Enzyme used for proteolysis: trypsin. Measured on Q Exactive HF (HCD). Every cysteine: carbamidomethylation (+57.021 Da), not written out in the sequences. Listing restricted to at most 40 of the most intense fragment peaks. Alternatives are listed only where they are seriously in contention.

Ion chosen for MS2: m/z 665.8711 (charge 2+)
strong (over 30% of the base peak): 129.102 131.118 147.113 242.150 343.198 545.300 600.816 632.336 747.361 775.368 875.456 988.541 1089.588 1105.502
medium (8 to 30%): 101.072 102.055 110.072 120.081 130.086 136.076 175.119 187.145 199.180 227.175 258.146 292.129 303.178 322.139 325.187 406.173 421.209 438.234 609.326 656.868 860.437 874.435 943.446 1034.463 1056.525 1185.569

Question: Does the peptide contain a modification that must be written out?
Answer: No reportable modification.

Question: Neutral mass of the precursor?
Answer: By the relation M = (m/z − 1.00728) × 2, M is 1329.728 Da.

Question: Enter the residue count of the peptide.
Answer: 12 residues long.

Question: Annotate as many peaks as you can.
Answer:
175.119: y1
303.178: y3
545.300: y5
632.336: y6
747.361: y7
875.456: y8
438.234: y8++
988.541: y9
1089.588: y10
609.326: y11++
242.150: b2
343.198: b3
600.816: y11-NH3++
325.187: b3-H2O
656.868: parent-H2O++
101.072: imm Q
102.055: imm E

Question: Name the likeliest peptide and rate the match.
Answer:
#1 LQTIKDSIEGAR 0.99

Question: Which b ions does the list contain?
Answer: b2 and b3.

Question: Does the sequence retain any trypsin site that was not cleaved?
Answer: The number of missed sites is 1: after K5.